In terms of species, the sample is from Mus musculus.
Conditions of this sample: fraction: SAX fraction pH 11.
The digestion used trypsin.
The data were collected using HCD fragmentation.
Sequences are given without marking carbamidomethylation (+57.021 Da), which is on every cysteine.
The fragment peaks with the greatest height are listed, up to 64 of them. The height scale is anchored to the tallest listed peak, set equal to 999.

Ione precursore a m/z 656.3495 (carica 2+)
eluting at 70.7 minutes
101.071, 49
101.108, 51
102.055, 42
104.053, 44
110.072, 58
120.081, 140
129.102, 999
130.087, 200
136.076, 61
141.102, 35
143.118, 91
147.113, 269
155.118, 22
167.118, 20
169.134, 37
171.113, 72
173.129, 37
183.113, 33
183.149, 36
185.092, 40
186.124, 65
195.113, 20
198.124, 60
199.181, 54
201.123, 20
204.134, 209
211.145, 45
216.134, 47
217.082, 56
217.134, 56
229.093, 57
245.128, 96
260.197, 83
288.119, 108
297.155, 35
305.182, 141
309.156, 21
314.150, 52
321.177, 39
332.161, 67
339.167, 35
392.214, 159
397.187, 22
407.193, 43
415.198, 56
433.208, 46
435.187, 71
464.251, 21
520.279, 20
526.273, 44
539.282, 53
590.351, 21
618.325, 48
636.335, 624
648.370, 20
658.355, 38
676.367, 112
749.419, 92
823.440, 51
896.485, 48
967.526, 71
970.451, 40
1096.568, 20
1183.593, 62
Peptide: KSEAFLPFSTGK - 0.99
Chemical formula: C61H94N14O18; Monoisotopic mass: 1310.6871 Da; Precursor mass error: -2.0 ppm; Share of listed intensity explained: 77%; Bond coverage: 11 of 11; Measured neutral mass: 1310.684 Da
Fragment ions: 101.108 a1 | 102.055 E immonium | 120.081 F immonium | 129.102 y1-18 | 130.087 y1-17 | 147.113 y1 | 183.149 LP-28 internal | 186.124 y2-18 | 198.124 b2-18 | 204.134 y2 | 211.145 LP internal | 216.134 b2 | 217.082 SE internal | 217.134 PF-28 internal | 245.128 PF internal | 288.119 SEA internal | 305.182 y3 | 314.150 PFS-18 internal | 332.161 PFS internal | 392.214 y4 | 433.208 PFST internal | 435.187 SEAF internal | 539.282 y5 | 618.325 y6-18 | 636.335 y6 | 648.370 a6 | 658.355 b6-18 | 676.367 b6 | 749.419 y7 | 896.485 y8 | 967.526 y9 | 1096.568 y10 | 1183.593 y11